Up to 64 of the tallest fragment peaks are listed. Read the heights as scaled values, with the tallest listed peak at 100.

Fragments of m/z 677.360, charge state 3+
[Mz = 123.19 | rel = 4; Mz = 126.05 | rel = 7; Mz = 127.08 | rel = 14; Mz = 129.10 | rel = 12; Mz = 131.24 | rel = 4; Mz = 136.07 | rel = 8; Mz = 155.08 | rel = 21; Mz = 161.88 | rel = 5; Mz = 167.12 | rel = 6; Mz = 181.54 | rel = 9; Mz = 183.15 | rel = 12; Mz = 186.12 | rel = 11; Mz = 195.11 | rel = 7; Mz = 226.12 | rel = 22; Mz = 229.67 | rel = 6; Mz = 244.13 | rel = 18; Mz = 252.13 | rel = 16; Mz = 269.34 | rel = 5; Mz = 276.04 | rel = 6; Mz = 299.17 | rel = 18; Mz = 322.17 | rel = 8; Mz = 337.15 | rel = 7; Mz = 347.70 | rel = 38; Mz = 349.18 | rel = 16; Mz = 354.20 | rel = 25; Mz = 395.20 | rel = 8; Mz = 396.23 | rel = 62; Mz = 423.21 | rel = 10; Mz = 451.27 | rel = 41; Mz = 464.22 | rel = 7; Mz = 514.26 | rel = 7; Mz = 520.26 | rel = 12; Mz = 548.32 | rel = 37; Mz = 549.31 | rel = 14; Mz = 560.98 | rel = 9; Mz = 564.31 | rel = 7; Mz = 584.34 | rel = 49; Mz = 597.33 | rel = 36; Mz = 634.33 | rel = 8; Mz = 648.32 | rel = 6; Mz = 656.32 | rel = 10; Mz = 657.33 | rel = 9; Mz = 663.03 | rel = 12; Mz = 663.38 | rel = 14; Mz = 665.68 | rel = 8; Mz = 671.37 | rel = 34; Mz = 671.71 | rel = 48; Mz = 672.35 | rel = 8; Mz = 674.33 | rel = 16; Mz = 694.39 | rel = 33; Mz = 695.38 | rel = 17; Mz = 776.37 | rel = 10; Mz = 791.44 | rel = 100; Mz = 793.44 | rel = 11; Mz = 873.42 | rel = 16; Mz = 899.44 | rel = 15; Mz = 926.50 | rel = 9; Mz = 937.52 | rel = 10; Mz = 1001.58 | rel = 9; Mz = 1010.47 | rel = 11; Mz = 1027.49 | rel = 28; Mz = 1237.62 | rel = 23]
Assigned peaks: 136.07 (Y immonium), 597.33 (y6), 657.33 (b5), 671.37 (precursor-18^3), 671.71 (precursor-18^3+i), 694.39 (y7), 791.44 (y8)
First choice: KHYDLKQPTQPPPLPAAE (0.60) / KWHLGIRSQSKPYDIMA (0.05)
Likely interfering peptide: GPPPPGGNPQQPLPPPAGKPQ, 3+, precursor 676.69. Ions: 155.08 (b2), 244.13 (y2), 252.13 (b3), 349.18 (b4), 674.33 (b8), 899.44 (b10), 1001.58 (y10)

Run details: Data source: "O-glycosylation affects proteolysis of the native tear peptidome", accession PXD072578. Source organism: Homo sapiens. Experimental condition: material: tear fluid; extract: endogenous peptides (10 kDa filtrate). The peptides were measured without protease digestion. Acquisition: HCD on Orbitrap Eclipse.